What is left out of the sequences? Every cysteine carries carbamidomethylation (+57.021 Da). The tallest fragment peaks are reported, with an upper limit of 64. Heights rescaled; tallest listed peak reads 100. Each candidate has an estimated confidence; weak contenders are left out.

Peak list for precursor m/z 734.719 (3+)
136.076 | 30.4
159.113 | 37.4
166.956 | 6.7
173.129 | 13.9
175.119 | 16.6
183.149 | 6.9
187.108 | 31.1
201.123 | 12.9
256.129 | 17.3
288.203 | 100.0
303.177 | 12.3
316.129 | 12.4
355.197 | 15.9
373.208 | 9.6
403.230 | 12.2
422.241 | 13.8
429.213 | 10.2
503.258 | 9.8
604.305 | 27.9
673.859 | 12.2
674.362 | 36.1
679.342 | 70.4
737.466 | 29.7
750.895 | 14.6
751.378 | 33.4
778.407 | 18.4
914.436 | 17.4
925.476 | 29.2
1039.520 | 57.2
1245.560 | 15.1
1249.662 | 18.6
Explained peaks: 175.119 -> y1; 288.203 -> y2; 403.230 -> y3; 679.342 -> y5; 778.407 -> y6; 925.476 -> y7; 1039.520 -> y8; 1249.662 -> y10; 673.859 -> y11^2; 750.895 -> y13^2; 187.108 -> b2; 373.208 -> b4; 256.129 -> b3-H2O; 355.197 -> b4-H2O; 159.113 -> a2; 422.241 -> int PPIN
Rank 1: SVSVLDTPGPPINFVFEDIR
Estimated probability: 0.99
Modifications: none
Calculated monoisotopic mass: 2201.1368 Da
Explained intensity: 63%
Backbone bonds with an ion: 12 of 19
Protein match: Titin (Ttn, A2ASS6)
Precursor neutral mass: 2201.135 Da
Termini: one end was not made by the enzyme
Order not shown by the fragments: S1-V2, S3-V4, L5-T7, P8-G9, P11-I12, F16-E17

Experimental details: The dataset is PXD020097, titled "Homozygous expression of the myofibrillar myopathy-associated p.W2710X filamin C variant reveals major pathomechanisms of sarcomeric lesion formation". The sample under study is from Mus musculus. The sample: material: soleus muscle fiber sarcoplasm, laser-microdissected; extract: tryptic digest. Protein cleavage by trypsin. Which instrument? Q Exactive.